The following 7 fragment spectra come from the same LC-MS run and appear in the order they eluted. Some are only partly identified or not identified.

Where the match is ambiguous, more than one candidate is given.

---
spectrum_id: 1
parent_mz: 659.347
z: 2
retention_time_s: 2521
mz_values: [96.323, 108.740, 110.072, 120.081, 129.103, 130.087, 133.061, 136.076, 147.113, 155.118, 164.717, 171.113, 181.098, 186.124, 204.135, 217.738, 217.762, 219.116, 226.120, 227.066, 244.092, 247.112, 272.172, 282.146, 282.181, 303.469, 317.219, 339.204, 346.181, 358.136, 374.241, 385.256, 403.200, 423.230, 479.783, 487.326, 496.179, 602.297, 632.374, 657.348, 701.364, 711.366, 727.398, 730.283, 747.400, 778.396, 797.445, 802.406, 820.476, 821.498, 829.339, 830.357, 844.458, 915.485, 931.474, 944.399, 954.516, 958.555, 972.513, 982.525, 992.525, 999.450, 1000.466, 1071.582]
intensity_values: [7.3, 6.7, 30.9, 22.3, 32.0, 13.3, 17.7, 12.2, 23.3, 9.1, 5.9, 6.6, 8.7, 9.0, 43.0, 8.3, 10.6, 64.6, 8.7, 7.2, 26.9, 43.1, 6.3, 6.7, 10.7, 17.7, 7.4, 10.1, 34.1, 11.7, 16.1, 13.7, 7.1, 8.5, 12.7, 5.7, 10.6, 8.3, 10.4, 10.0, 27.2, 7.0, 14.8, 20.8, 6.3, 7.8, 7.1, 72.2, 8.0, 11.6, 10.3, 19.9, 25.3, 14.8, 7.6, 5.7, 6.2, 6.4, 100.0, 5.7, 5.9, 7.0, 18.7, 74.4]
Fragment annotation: {"147.113": "y1", "204.135": "y2", "317.219": "y3", "374.241": "y4", "487.326": "y5", "244.092": "b2", "496.179": "b4", "730.283": "b6", "829.339": "b7", "999.450": "b9", "129.103": "y1-H2O", "130.087": "y1-NH3", "186.124": "y2-H2O", "227.066": "b2-NH3", "110.072": "immonium H", "136.076": "immonium Y"}
Sequences that fit:
  DQDHYAVLGLGK via the M+2 peak	good, 90%
PTMs: none | Stretches of unproven order: D1-Q2, D3-H4, Y5-A6

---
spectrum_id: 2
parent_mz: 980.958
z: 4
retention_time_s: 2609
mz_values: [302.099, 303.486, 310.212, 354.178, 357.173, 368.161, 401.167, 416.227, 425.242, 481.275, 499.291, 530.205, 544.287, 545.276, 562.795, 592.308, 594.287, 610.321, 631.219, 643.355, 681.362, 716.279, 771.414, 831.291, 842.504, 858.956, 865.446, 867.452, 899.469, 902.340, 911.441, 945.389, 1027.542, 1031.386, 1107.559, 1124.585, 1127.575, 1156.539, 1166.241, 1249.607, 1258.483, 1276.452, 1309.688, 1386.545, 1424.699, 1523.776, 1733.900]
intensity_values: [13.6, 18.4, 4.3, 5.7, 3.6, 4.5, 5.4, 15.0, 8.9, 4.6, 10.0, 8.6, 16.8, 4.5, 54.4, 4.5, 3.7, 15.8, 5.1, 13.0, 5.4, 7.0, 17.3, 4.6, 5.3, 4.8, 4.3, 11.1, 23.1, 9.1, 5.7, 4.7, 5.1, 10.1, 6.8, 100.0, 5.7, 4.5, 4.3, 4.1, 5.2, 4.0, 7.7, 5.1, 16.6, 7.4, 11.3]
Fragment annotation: {"416.227": "y4", "544.287": "y5", "643.355": "y6", "771.414": "y7", "899.469": "y8", "1027.542": "y9", "1124.585": "y10", "562.795": "y10 2+", "1424.699": "y13", "1523.776": "y14", "1733.900": "y16", "867.452": "y16 2+", "302.099": "b3", "401.167": "b4", "530.205": "b5", "716.279": "b7", "831.291": "b8", "902.340": "b9", "1031.386": "b10", "1107.559": "y10-NH3", "1258.483": "b13-H2O", "1386.545": "b14-H2O", "310.212": "internal PIV", "354.178": "internal QPQ", "425.242": "internal PIVD", "610.321": "internal PIVDGQ"}
Sequences that fit:
  DGEVEGEDAESSAQQQQQQAAPIVDGQPQQQVQSGPR via the M+1 peak	good, 85%
  another sequence or form	speculative, 15%
PTMs: none | Stretches of unproven order: D1-E3, G6-E7, S11-A21, P22-I23, D25-Q27, S34-R37

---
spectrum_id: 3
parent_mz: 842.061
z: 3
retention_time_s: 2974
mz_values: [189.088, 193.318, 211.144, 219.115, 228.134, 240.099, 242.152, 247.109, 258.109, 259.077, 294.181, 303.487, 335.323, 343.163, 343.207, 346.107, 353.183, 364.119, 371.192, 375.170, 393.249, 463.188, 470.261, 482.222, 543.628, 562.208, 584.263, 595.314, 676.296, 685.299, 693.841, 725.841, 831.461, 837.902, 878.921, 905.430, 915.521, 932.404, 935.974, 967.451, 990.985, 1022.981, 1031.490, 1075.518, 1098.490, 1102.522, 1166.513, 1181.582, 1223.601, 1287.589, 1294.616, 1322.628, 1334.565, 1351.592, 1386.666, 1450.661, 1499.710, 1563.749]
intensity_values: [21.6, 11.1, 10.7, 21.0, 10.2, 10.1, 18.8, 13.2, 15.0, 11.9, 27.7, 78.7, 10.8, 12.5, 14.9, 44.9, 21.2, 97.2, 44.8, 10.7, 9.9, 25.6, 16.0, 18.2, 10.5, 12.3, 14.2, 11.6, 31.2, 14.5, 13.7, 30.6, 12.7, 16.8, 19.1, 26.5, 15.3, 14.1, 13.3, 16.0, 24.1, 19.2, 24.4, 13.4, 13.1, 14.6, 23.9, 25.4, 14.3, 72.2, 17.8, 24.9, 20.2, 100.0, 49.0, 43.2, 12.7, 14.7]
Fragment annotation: {"294.181": "y2", "393.249": "y3", "1166.513": "y9", "1351.592": "y11", "676.296": "y11 2+", "1450.661": "y12", "725.841": "y12 2+", "1563.749": "y13", "967.451": "y16 2+", "1031.490": "y17 2+", "364.119": "b3", "463.188": "b4", "1334.565": "y11-NH3", "837.902": "y14-NH3 2+", "1022.981": "y17-NH3 2+", "346.107": "b3-H2O", "189.088": "a2", "219.115": "internal M(ox)V-CO", "228.134": "internal VQ", "240.099": "internal EQ-H2O", "242.152": "internal QL", "247.109": "internal M(ox)V", "258.109": "internal EQ", "353.183": "internal QLE-H2O", "371.192": "internal QLE", "375.170": "internal M(ox)VQ", "470.261": "internal VQLE"}
Sequences that fit:
  DTM(ox)VQLEQIVGQNMNM(diox)NHVFK	speculative, 25%
  DTM(ox)VQLEQIVGQNM(diox)NMNHVFK	speculative, 15%
  another sequence or form	tentative, 60%

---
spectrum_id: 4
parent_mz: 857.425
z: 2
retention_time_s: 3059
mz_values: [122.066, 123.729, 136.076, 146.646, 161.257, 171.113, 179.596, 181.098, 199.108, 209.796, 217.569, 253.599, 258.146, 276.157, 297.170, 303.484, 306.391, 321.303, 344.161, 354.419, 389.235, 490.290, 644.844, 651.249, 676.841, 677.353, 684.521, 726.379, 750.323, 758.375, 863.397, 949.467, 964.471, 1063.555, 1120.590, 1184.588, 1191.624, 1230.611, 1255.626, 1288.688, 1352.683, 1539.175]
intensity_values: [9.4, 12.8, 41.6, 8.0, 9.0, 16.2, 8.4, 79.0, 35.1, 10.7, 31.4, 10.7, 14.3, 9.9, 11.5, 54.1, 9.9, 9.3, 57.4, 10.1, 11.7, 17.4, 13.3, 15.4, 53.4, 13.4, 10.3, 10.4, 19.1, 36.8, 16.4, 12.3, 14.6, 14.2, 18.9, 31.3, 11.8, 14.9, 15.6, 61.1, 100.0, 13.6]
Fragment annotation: {"276.157": "y2", "389.235": "y3", "490.290": "y4", "1184.588": "y10", "1255.626": "y11", "1352.683": "y12", "676.841": "y12 2+", "758.375": "y13 2+", "199.108": "b2", "258.146": "y2-H2O", "1120.590": "y10-CH4SO", "1191.624": "y11-CH4SO", "1288.688": "y12-CH4SO", "644.844": "y12-CH4SO 2+", "726.379": "y13-CH4SO 2+", "181.098": "b2-H2O", "344.161": "b3-H2O", "171.113": "a2", "651.249": "internal PAGYM(ox)D", "136.076": "immonium Y"}
Sequences that fit:
  PTYPAGYM(ox)DVITLEK	firm, 99%
PTMs: oxidation on M8 | Stretches of unproven order: P1-T2, G6-I11, E14-K15

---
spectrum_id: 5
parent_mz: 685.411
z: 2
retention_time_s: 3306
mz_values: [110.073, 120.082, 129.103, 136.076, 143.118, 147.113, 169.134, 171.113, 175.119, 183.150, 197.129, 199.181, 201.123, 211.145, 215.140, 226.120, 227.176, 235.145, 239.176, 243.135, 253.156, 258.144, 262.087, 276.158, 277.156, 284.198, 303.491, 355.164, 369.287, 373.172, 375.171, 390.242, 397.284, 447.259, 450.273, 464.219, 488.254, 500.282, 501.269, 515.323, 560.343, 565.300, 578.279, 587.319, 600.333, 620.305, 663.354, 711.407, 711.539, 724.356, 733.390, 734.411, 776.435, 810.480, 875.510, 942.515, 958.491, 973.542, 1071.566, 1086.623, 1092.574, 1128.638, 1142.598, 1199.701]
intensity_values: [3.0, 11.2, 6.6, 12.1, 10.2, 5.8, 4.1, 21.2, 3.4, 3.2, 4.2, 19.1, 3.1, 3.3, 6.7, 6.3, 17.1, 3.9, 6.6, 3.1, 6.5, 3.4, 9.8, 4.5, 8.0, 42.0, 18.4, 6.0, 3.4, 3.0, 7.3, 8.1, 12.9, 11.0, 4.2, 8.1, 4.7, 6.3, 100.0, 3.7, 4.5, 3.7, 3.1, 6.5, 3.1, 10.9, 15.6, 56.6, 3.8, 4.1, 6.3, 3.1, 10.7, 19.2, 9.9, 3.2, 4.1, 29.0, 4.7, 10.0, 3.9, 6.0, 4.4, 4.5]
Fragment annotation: {"147.113": "y1", "276.158": "y2", "501.269": "y4", "711.407": "y6", "810.480": "y7", "973.542": "y8", "1086.623": "y9", "1199.701": "y10", "171.113": "b2", "284.198": "b3", "397.284": "b4", "560.343": "b5", "129.103": "y1-H2O", "258.144": "y2-H2O", "143.118": "a2", "369.287": "a4", "169.134": "internal VP-CO", "183.150": "internal PI-CO", "197.129": "internal VP", "199.181": "internal II-CO", "211.145": "internal PI", "226.120": "internal PQ", "227.176": "internal II", "277.156": "internal IY", "355.164": "internal PQQ(deam)", "390.242": "internal IIY", "565.300": "internal PIPQQ(deam)", "136.076": "immonium Y"}
Sequences that fit:
  AVIIYVPIPQQ(deam)K	good, 95%
PTMs: deamidation on Q11 | Stretches of unproven order: A1-V2, P7-I8, P9-Q10

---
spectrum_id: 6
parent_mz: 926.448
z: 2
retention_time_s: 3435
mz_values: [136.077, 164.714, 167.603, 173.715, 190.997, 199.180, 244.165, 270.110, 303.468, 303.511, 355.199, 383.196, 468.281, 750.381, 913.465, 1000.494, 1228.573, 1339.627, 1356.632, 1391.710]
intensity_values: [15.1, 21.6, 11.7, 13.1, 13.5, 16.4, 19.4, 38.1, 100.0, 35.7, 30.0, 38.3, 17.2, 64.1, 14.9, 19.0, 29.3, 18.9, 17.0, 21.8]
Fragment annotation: {"244.165": "y2", "750.381": "y6", "1000.494": "y8", "1228.573": "y10", "1356.632": "y11", "270.110": "b3", "383.196": "b4", "355.199": "a4", "136.077": "immonium Y"}
Sequences that fit:
  PGDLIQNNSYPFDFPK	good, 90%
PTMs: none | Stretches of unproven order: P1-D3, S9-Y10, P11-F14, P15-K16

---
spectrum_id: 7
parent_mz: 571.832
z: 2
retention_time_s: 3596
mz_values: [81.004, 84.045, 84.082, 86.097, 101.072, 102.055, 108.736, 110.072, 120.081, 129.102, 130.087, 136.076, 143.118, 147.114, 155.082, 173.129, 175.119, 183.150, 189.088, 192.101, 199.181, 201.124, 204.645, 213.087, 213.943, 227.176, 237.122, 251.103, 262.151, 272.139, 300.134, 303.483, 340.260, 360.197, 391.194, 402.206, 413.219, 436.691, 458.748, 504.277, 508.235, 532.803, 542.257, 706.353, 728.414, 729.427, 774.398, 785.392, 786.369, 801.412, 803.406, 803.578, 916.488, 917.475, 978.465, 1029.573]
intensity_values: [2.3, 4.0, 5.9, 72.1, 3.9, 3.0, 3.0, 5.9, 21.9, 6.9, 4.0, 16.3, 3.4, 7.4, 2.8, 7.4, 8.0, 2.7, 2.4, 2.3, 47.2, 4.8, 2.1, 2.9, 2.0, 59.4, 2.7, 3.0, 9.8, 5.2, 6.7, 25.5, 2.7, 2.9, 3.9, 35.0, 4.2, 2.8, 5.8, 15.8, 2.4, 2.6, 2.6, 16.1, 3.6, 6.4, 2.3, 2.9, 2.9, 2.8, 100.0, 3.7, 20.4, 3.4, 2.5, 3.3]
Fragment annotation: {"175.119": "y1", "262.151": "y2", "391.194": "y3", "504.277": "y4", "706.353": "y5", "803.406": "y6", "402.206": "y6 2+", "916.488": "y7", "458.748": "y7 2+", "1029.573": "y8", "227.176": "b2", "340.260": "b3", "785.392": "y6-H2O", "199.181": "a2", "272.139": "internal PW(ox)-CO", "300.134": "internal PW(ox)", "413.219": "internal LPW(ox)", "84.045": "immonium E-H2O", "86.097": "immonium L/I", "102.055": "immonium E"}
Sequences that fit:
  LLLPW(ox)LESR	fair, 75%
  another sequence or form	speculative, 25%

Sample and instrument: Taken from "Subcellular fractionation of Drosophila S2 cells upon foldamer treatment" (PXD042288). Taxonomy: Drosophila melanogaster. The study examines how synthetic foldamers that mimic double-stranded DNA affect the chromatin-bound proteome, with a focus on interference with the origin recognition complex. Drosophila cells were grown with 10 µM foldamer or without foldamer for 48 h, then separated into subcellular fractions for proteomic comparison. Cells were separated with a subcellular protein fractionation kit with an adapted MNase step, then digested by iST with SP3. Peptides were run on nanoLC C18 with a 50-min gradient and DDA on a Q Exactive HF or Orbitrap Exploris 480. Sample conditions: material: cultured cells; medium: Schneider's Drosophila medium; time: 48 h. Cleavage enzyme: trypsin. Mass spectrometer Q Exactive HF, fragmentation HCD.